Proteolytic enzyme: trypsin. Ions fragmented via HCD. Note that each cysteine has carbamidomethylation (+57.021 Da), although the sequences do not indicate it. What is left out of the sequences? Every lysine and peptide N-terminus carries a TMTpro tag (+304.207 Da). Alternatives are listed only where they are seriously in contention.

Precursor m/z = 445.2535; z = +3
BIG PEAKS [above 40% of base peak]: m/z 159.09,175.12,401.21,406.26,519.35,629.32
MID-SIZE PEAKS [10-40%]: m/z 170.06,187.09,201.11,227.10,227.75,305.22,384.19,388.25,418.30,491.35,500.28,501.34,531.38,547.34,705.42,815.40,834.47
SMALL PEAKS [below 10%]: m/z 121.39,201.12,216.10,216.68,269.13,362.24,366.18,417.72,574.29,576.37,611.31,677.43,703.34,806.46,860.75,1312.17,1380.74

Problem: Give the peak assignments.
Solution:
y(1) 175.12
y(3) 401.21
y(3) 2+ 201.11
y(4) 500.28
y(5) 629.32
y(6) 815.40
b(1) 406.26
b(2) 519.35
b(3) 705.42
b(4) 834.47
y(3)-NH3 384.19
y(5)-H2O 611.31
b(2)-H2O 501.34
a(2) 491.35
a(3) 677.43
int(PE) 227.10
imm(W) 159.09
whole tag 305.22

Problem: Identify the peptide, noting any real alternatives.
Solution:
  TIWEVPER (0.99)

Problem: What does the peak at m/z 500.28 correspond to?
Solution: m/z 500.28 is due to y(4), that is, the last 4 residues (VPER), charge 1+.

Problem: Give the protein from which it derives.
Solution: Mitogen-activated protein kinase 14 (MAPK14, Q16539), residues 16 to 23.